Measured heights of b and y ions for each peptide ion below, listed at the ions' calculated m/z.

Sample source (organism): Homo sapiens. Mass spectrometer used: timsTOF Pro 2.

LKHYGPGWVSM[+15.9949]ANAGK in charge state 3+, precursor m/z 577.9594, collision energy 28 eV
  694.319 : 999 (y(7))
  470.245 : 685 (b(8)^2+)
  607.287 : 644 (y(6))
  519.780 : 564 (b(9)^2+)
  460.251 : 459 (y(5))
  939.484 : 411 (b(8))
  389.214 : 322 (y(4))
  563.296 : 322 (b(10)^2+)
  377.206 : 306 (b(7)^2+)
  1036.488 : 290 (y(10))
  753.404 : 193 (b(7))
  793.387 : 177 (y(8))
  347.663 : 169 (y(7)^2+)
  793.383 : 97 (b(15)^2+)
  1038.552 : 97 (b(9))

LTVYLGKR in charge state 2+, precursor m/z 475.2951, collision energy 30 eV
  636.383 : 999 (y(5))
  360.235 : 517 (y(3))
  473.319 : 343 (y(4))
  836.499 : 197 (y(7))
  735.451 : 153 (y(6))
  647.376 : 111 (b(6))
  314.207 : 60 (b(3))
  303.214 : 49 (y(2))
  477.271 : 23 (b(4))

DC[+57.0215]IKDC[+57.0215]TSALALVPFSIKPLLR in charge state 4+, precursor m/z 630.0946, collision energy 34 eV
  535.840 : 999 (y(9)^2+)
  413.779 : 982 (y(7)^2+)
  389.149 : 758 (b(3))
  973.619 : 672 (y(8))
  1051.418 : 637 (b(9))
  641.916 : 534 (y(11)^2+)
  1164.502 : 448 (b(10))
  739.519 : 431 (y(6))
  826.551 : 396 (y(7))
  1070.672 : 241 (y(9))
  498.340 : 207 (y(4))
  487.313 : 190 (y(8)^2+)
  632.271 : 190 (b(5))
  626.435 : 172 (y(5))

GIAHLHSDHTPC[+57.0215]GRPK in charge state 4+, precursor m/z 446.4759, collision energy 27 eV
  714.372 : 999 (y(6))
  617.319 : 567 (y(5))
  357.689 : 404 (y(6)^2+)
  358.696 : 367 (b(7)^2+)
  457.288 : 367 (y(4))
  646.302 : 353 (y(11)^2+)
  702.844 : 321 (y(12)^2+)
  629.352 : 311 (b(6))
  716.384 : 311 (b(7))
  535.262 : 256 (b(10)^2+)
  400.267 : 228 (y(3))
  492.293 : 186 (b(5))
  815.419 : 186 (y(7))
  577.772 : 181 (y(10)^2+)
  1067.505 : 177 (y(9))
  484.738 : 167 (b(9)^2+)
  770.365 : 144 (b(14)^2+)
  309.163 : 107 (y(5)^2+)
  968.470 : 98 (b(9))
  831.411 : 65 (b(8))
  1154.537 : 56 (y(10))
  416.209 : 51 (b(8)^2+)
  771.373 : 51 (y(13)^2+)
  952.478 : 51 (y(8))
  379.209 : 46 (b(4))
  476.743 : 46 (y(8)^2+)
  534.256 : 46 (y(9)^2+)
  692.315 : 46 (b(13)^2+)

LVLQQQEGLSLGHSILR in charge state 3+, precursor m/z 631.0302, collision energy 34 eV
  682.399 : 999 (y(6))
  1052.621 : 901 (y(10))
  326.244 : 847 (b(3))
  625.378 : 678 (y(5))
  882.516 : 642 (y(8))
  839.462 : 553 (b(7))
  710.420 : 544 (b(6))
  213.160 : 500 (b(2))
  591.336 : 482 (y(11)^2+)
  488.319 : 473 (y(4))
  795.484 : 473 (y(7))
  401.287 : 446 (y(3))
  995.600 : 437 (y(9))
  441.761 : 428 (y(8)^2+)
  1181.664 : 419 (y(11))
  783.423 : 375 (y(14)^2+)
  341.703 : 348 (y(6)^2+)
  288.203 : 330 (y(2))
  582.361 : 312 (b(5))
  526.814 : 277 (y(10)^2+)
  1437.781 : 277 (y(13))
  1309.722 : 241 (y(12))
  702.386 : 223 (b(13)^2+)
  719.394 : 196 (y(13)^2+)
  498.303 : 187 (y(9)^2+)
  398.245 : 89 (y(7)^2+)
  655.365 : 89 (y(12)^2+)

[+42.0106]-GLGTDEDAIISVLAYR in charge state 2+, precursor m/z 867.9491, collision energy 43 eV
  1522.775 : 999 (y(14))
  621.372 : 819 (y(5))
  708.404 : 791 (y(6))
  1249.679 : 736 (y(11))
  1005.609 : 597 (y(9))
  1364.706 : 597 (y(12))
  615.262 : 569 (b(6))
  409.219 : 500 (y(3))
  522.303 : 472 (y(4))
  934.572 : 458 (y(8))
  821.488 : 333 (y(7))
  338.182 : 319 (y(2))
  1120.636 : 319 (y(10))

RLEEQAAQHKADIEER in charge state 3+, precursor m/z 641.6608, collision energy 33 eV
  732.352 : 999 (y(6))
  528.278 : 524 (b(4))
  689.347 : 518 (b(12)^2+)
  661.315 : 512 (y(5))
  499.257 : 475 (y(8)^2+)
  364.190 : 462 (b(6)^2+)
  430.727 : 456 (y(7)^2+)
  596.315 : 450 (b(10)^2+)
  727.373 : 412 (b(6))
  1063.528 : 400 (b(9))
  874.932 : 362 (b(15)^2+)
  926.469 : 362 (b(8))
  1125.565 : 331 (y(9))
  634.323 : 325 (y(11)^2+)
  798.410 : 325 (b(7))
  546.288 : 312 (y(4))
  532.268 : 293 (b(9)^2+)
  304.162 : 275 (y(2))
  433.204 : 275 (y(3))
  598.805 : 262 (y(10)^2+)
  997.506 : 225 (y(8))
  656.336 : 156 (b(5))
  399.235 : 150 (b(3))
  399.709 : 144 (b(7)^2+)
  860.447 : 137 (y(7))
  631.834 : 75 (b(11)^2+)
  810.410 : 75 (b(14)^2+)

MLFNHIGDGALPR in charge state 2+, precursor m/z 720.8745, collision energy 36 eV
  685.363 : 999 (y(7))
  756.386 : 809 (b(6))
  245.132 : 582 (b(2))
  935.506 : 329 (y(9))
  392.200 : 303 (b(3))
  643.302 : 303 (b(5))
  798.447 : 291 (y(8))
  513.314 : 278 (y(5))
  1169.577 : 278 (b(11))
  928.435 : 266 (b(8))
  1049.549 : 139 (y(10))

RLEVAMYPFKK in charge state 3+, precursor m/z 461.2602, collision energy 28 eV
  569.341 : 999 (b(5))
  275.208 : 744 (y(2))
  399.235 : 657 (b(3))
  519.329 : 569 (y(4))
  700.381 : 426 (b(6))
  341.700 : 191 (y(5)^2+)
  498.303 : 167 (b(4))
  492.273 : 159 (y(8)^2+)
  432.226 : 155 (b(7)^2+)
  682.392 : 155 (y(5))
  422.276 : 147 (y(3))
  554.286 : 100 (b(9)^2+)
  813.433 : 92 (y(6))
  863.444 : 44 (b(7))

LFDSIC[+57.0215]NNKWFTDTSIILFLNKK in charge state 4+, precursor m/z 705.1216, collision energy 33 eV
  389.251 : 999 (y(3))
  538.347 : 653 (y(9)^2+)
  1158.572 : 559 (b(19)^2+)
  381.747 : 472 (y(6)^2+)
  649.403 : 472 (y(5))
  275.208 : 464 (y(2))
  438.289 : 448 (y(7)^2+)
  1121.588 : 409 (y(18)^2+)
  502.335 : 393 (y(4))
  763.858 : 385 (b(12)^2+)
  1279.160 : 338 (y(21)^2+)
  762.487 : 291 (y(6))
  863.482 : 275 (y(14)^2+)
  696.909 : 197 (y(12)^2+)
  988.655 : 165 (y(8))
  1425.662 : 118 (b(11))
  875.571 : 79 (y(7))
  1392.810 : 79 (y(12))

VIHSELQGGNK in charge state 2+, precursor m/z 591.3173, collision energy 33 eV
  832.416 : 999 (y(8))
  745.384 : 677 (y(7))
  1035.522 : 628 (b(10))
  566.293 : 419 (b(5))
  969.475 : 370 (y(9))

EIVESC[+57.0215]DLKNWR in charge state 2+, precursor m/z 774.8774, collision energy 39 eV
  471.245 : 999 (b(4))
  243.134 : 581 (b(2))
  716.420 : 285 (y(5))
  1306.621 : 255 (y(10))
  361.198 : 224 (y(2))
  475.241 : 224 (y(3))
  603.336 : 122 (y(4))
  831.447 : 122 (y(6))
  991.478 : 102 (y(7))
  1078.510 : 102 (y(8))

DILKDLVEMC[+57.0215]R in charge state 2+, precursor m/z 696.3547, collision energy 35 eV
  585.324 : 999 (b(5))
  922.412 : 976 (y(7))
  335.150 : 813 (y(2))
  1163.591 : 593 (y(9))
  229.118 : 569 (b(2))
  698.408 : 465 (b(6))
  694.301 : 441 (y(5))
  466.190 : 418 (y(3))
  470.297 : 395 (b(4))
  595.233 : 383 (y(4))
  807.385 : 325 (y(6))
  1050.507 : 256 (y(8))
  797.477 : 151 (b(7))

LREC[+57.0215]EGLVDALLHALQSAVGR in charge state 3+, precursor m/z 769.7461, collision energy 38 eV
  801.458 : 999 (y(8))
  469.762 : 972 (y(9)^2+)
  618.365 : 864 (y(12)^2+)
  938.517 : 846 (y(9))
  845.951 : 819 (b(15)^2+)
  331.209 : 747 (y(3))
  582.846 : 729 (y(11)^2+)
  489.278 : 720 (y(5))
  730.421 : 684 (y(7))
  1072.509 : 657 (b(9))
  536.758 : 621 (b(9)^2+)
  572.277 : 594 (b(10)^2+)
  725.412 : 576 (y(14)^2+)
  789.409 : 477 (b(14)^2+)
  957.482 : 450 (b(8))
  373.169 : 441 (b(6)^2+)
  429.711 : 432 (b(7)^2+)
  1256.630 : 432 (b(11))
  810.465 : 414 (y(16)^2+)
  953.496 : 387 (b(17)^2+)
  688.308 : 378 (b(5))
  526.304 : 369 (y(10)^2+)
  753.890 : 351 (b(13)^2+)
  858.414 : 351 (b(7))
  1164.685 : 324 (y(11))
  1235.722 : 324 (y(12))
  617.337 : 315 (y(6))
  745.330 : 270 (b(6))
  479.245 : 234 (b(8)^2+)
  1038.549 : 225 (b(19)^2+)
  909.980 : 207 (b(16)^2+)
  1051.601 : 207 (y(10))
  1143.546 : 207 (b(10))
  628.819 : 135 (b(11)^2+)
  1350.749 : 99 (y(13))
  1369.714 : 99 (b(12))